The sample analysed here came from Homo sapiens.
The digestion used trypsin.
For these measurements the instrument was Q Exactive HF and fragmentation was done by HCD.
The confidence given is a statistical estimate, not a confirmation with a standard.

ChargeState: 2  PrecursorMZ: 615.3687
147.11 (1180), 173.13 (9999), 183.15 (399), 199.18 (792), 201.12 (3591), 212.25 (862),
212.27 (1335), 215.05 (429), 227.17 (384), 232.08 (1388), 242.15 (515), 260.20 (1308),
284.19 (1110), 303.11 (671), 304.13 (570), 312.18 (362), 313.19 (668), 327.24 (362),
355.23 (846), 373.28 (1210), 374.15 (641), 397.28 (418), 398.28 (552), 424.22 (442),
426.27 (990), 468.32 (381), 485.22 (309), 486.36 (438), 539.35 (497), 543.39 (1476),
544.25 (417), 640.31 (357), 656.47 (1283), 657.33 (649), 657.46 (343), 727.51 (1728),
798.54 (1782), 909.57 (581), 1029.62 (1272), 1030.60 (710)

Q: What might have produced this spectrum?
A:
* SLCQAALGLILK - secure, 99%

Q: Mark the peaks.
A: y1 = 147.11 | a2 = 173.13 | internal-LI-CO = 199.18 | b2 = 201.12 | internal-LI = 227.17 | internal-CQ = 232.08 | internal-ALG = 242.15 | y2 = 260.20 | internal-LGL = 284.19 | internal-CQA = 303.11 | b3 = 304.13 | internal-AALG = 313.19 | internal-ALGL = 355.23 | y3 = 373.28 | internal-CQAA = 374.15 | internal-LGLI = 397.28 | b5-H2O = 485.22 | y4 = 486.36 | y5 = 543.39 | y6 = 656.47 | y7 = 727.51 | y8 = 798.54 | y9-NH3 = 909.57 | y10 = 1029.62

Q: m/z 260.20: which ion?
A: The signal at m/z 260.20 is annotated y2: the last 2 residues (LK), charge 1+.